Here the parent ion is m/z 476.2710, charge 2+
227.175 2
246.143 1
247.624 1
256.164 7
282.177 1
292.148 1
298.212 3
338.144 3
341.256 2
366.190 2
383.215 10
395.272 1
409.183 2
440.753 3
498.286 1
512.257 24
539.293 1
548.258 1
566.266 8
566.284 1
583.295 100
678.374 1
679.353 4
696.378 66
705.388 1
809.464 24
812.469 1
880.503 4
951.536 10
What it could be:
* AALIAEHAR 99%
Precursor error: -2.4 ppm | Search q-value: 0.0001 | Source protein: Small ribosomal subunit protein uS15 (rpsO, B8GWZ1) | Stretches of unproven order: H7-R9
Ion assignments: 383.215 -> y3, 512.257 -> y4, 583.295 -> y5, 292.148 -> y5^2, 696.378 -> y6, 809.464 -> y7, 880.503 -> y8, 440.753 -> y8^2, 256.164 -> b3, 366.190 -> y3-NH3, 247.624 -> y4-H2O^2, 566.266 -> y5-NH3, 678.374 -> y6-H2O, 679.353 -> y6-NH3, 951.536 -> prec, 227.175 -> int(LI), 298.212 -> int(ALI), 338.144 -> int(AEH), 409.183 -> int(AEHA)

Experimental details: Species of origin: Caulobacter vibrioides NA1000. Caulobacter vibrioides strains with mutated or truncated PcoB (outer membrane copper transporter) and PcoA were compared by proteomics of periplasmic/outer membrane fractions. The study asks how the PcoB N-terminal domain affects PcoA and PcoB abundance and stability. Conditions of this sample: strain: NA1000; medium: PYE. The protease used was trypsin. Instrument = timsTOF Pro.